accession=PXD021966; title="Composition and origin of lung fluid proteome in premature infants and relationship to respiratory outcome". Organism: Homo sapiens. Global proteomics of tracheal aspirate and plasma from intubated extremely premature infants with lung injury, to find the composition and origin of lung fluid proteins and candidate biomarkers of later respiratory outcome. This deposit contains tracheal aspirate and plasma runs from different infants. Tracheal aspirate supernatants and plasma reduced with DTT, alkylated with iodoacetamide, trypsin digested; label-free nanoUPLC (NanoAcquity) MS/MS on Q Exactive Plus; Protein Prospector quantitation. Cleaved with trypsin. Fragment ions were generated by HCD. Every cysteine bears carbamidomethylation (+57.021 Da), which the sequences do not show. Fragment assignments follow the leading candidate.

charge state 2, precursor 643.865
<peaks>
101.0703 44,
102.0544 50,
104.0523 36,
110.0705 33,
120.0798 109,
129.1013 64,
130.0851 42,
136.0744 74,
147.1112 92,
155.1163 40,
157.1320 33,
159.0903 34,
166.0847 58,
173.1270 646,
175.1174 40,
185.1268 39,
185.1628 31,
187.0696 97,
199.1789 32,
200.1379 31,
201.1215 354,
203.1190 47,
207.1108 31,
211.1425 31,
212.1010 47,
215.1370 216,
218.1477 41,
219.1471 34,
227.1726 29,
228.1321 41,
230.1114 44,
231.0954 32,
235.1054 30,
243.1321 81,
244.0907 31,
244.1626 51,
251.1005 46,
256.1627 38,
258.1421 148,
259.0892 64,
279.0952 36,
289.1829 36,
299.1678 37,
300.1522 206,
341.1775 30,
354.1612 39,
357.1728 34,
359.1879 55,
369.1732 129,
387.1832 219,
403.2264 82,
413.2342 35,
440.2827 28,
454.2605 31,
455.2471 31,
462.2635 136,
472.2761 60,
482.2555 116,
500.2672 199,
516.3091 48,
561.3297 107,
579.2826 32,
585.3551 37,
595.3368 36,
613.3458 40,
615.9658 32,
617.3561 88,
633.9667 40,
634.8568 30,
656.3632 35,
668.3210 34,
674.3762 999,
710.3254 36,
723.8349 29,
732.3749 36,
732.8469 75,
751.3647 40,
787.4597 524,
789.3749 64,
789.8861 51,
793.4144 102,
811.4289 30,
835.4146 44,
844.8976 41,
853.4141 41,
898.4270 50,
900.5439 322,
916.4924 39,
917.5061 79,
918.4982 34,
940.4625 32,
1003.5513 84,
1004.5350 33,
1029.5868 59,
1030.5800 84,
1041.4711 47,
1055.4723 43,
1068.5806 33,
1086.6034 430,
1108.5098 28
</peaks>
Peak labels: y1 at 147.1112, y2 at 218.1477, y3 at 289.1829, y4 at 403.2264, y5 at 516.3091, y6 at 617.3561, y7 at 674.3762, y8 at 787.4597, y9 at 900.5439, y10 at 1029.5868, y11 at 1086.6034, b2 at 201.1215, b3 at 258.1421, b4 at 387.1832, b5 at 500.2672, b6 at 613.3458, y1-H2O at 129.1013, y1-NH3 at 130.0851, y2-H2O at 200.1379, y7-H2O at 656.3632, b4-H2O at 369.1732, b5-H2O at 482.2555, b6-H2O at 595.3368, a2 at 173.1270, a4 at 359.1879, a6 at 585.3551, p-H2O++ at 634.8568, int(GE) at 187.0696, int(LI-CO) at 199.1789, int(TL) at 215.1370, int(LI) at 227.1726, int(LN) at 228.1321, int(EL) at 243.1321, int(LNA) at 299.1678, int(LGE) at 300.1522, int(LGEL) at 413.2342, imm(E) at 102.0544
Plausible peptides:
1. SLGELIGTLNAAK: secure
Elemental formula: C56H99N15O19 | Cleavages seen: 11 of 12 | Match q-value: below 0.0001 | Taxon: Homo sapiens | Stretches of unproven order: S1-L2